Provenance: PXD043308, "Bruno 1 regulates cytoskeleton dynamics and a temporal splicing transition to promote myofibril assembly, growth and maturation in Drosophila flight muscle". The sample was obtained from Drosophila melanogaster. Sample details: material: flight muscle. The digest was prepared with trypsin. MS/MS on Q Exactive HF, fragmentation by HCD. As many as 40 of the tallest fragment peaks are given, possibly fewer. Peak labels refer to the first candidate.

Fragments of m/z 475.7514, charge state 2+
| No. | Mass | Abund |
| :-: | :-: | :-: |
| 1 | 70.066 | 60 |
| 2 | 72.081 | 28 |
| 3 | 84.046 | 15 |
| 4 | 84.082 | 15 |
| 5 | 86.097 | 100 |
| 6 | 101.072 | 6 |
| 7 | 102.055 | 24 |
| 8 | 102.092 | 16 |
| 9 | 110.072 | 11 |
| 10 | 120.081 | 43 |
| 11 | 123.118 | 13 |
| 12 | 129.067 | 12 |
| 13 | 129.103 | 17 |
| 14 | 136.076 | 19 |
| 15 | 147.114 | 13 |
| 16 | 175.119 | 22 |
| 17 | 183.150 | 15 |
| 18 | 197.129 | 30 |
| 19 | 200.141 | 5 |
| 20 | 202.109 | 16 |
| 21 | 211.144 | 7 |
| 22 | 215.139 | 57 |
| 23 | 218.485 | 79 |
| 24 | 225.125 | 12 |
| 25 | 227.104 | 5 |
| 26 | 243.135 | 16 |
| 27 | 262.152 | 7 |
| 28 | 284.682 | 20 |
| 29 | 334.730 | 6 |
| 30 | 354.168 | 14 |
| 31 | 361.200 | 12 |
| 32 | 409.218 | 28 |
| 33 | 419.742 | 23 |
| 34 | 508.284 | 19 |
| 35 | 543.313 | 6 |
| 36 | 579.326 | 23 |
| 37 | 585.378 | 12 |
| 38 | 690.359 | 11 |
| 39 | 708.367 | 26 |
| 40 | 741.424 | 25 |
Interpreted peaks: 175.119 y_1 | 262.152 y_2 | 409.218 y_3 | 508.284 y_4 | 579.326 y_5 | 708.367 y_6 | 243.135 b_2 | 690.359 y_6-H2O | 225.125 b_2-H2O | 354.168 b_3-H2O | 102.055 a_1 | 215.139 a_2 | 72.081 imm(V) | 84.046 imm(E-H2O) | 86.097 imm(L/I) | 120.081 imm(F)
Peptide call: EIEAVFSR (prob. 0.99)
Modified residues: none
Chemical formula: C42H67N11O14
Precursor mass error: +1.4 ppm
Matched intensity: 50%
Bonds covered: 6 of 7
Precursor neutral mass: 949.488 Da
Order taken from the database: E1-I2